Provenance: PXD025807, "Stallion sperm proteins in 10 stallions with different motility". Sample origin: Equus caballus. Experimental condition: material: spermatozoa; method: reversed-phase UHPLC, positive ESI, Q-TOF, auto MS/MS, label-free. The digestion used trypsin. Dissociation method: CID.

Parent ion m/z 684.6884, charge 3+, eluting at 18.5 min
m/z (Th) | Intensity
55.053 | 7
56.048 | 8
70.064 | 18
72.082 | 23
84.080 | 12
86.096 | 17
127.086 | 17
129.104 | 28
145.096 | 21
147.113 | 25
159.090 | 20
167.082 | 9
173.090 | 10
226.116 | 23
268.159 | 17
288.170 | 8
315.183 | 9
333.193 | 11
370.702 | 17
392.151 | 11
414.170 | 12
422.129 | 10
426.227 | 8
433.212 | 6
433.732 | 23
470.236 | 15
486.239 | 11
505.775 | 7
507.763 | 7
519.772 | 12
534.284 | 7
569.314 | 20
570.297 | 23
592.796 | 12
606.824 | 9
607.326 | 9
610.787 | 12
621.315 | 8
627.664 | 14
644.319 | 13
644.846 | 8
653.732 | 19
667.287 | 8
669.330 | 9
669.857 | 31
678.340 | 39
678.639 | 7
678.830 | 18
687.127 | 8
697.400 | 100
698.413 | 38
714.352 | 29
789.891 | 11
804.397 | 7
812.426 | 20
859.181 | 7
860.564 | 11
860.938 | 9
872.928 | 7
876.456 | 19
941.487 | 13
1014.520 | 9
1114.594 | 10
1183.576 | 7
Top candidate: ATKFEHPQVTTDPPGLWK [very high]
Formula: C95H142N24O27
Precursor error: -2.1 ppm
Intensity explained: 51%
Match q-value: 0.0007
Observed mass: 2051.043 Da
Annotation:
imm P	70.064
imm V	72.082
imm K-NH3	84.080
imm L/I	86.096
a2	145.096
y1	147.113
imm W	159.090
b2	173.090
internal PQ	226.116
y2-H2O	315.183
y2	333.193
b8(2+)	470.236
y9(2+)	507.763
b9(2+)	519.772
b10(2+)	570.297
b12-H2O(2+)	669.330
y12(2+)	669.857
b12(2+)	678.340
y6	697.400
b6	714.352
y7	812.426
y15(2+)	876.456
y9	1014.520